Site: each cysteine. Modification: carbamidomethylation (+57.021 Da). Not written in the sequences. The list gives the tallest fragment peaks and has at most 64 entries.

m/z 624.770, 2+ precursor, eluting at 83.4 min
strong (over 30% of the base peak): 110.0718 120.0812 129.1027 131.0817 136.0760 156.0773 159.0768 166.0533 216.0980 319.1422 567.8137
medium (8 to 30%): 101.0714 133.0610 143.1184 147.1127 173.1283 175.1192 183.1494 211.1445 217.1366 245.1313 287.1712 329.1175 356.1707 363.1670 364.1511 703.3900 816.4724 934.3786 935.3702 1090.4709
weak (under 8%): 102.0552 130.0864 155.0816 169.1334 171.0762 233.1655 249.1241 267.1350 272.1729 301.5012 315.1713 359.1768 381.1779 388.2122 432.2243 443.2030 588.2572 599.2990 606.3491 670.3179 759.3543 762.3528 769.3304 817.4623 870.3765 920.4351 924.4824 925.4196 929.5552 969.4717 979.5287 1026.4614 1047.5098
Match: SAGVAFHSYYM(ox) (confidence 0.99)
Mods: oxidation on M11
Bond coverage: 5 of 10
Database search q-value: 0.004
Specificity: one end was not made by the enzyme
Order not fixed by the main ion series: S1-A2, A5-Y9
Fragment assignments:
102.06  y1-CH4SO
110.07  H immonium
120.08  F immonium
131.08  a2
136.08  Y immonium
159.08  b2
166.05  y1
216.10  b3
287.17  a4
315.17  b4
329.12  y2
356.17  internal-AFH
443.20  internal-AFHS
870.38  y7-CH4SO
920.44  b9
934.38  y7
1090.47  y9

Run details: The sample: organism: Gallus gallus; fraction: high-pH fraction 7. Cleavage enzyme: trypsin. The measurements used Q Exactive as the mass spectrometer and HCD for fragmentation.